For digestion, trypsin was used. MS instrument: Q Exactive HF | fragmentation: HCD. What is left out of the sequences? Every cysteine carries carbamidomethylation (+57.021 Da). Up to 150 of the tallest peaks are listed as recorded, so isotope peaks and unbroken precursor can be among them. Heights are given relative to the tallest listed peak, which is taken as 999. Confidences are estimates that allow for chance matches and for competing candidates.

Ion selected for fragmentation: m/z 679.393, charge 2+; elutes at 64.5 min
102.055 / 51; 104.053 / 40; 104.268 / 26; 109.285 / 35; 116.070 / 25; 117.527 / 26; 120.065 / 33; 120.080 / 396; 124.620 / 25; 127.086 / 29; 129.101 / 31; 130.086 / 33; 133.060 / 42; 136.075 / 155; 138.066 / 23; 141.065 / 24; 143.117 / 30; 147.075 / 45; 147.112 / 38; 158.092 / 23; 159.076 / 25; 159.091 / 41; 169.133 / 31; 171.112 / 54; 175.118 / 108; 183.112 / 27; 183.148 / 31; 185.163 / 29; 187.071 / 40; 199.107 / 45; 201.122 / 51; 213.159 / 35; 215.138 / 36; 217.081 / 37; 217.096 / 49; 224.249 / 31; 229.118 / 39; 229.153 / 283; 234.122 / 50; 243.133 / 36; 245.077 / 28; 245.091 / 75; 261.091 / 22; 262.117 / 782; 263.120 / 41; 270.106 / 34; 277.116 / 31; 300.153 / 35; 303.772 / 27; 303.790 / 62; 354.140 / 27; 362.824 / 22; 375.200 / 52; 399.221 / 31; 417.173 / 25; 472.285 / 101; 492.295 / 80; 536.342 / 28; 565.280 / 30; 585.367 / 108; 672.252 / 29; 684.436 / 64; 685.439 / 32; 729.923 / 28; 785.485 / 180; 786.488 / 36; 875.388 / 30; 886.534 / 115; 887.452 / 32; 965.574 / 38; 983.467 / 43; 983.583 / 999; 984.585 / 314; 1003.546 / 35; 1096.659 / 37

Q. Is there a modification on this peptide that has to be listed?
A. No modification to report.

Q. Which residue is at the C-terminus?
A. R, that is, arginine.

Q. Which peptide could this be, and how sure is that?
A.
1. FNIPTTVLPSIR	secure

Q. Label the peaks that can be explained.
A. y1 = 175.118, y4 = 472.285, y5 = 585.367, y6 = 684.436, y7 = 785.485, y8 = 886.534, y9 = 983.583, y9++ = 492.295, y10 = 1096.659, b2 = 262.117, b3 = 375.200, y1-NH3 = 158.092, y9-H2O = 965.574, b2-NH3 = 245.091, a2 = 234.122, internal-PT-CO = 171.112, internal-TV-H2O = 183.112, internal-VL-CO = 185.163, internal-PT = 199.107, internal-TV = 201.122, internal-VL = 213.159, internal-PTT = 300.153, internal-PTTV = 399.221, imm F = 120.080, b2 isotope = 263.120, y6 isotope = 685.439, y7 isotope = 786.488, y9 isotope = 984.585

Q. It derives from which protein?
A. Probable glycerol kinase (LOC116303129, A0A6P8INL1, Actinia tenebrosa), residues 267 to 278.

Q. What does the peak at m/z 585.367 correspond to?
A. The annotation at m/z 585.367 is y5, which stands for the last 5 residues (LPSIR), charge 1+.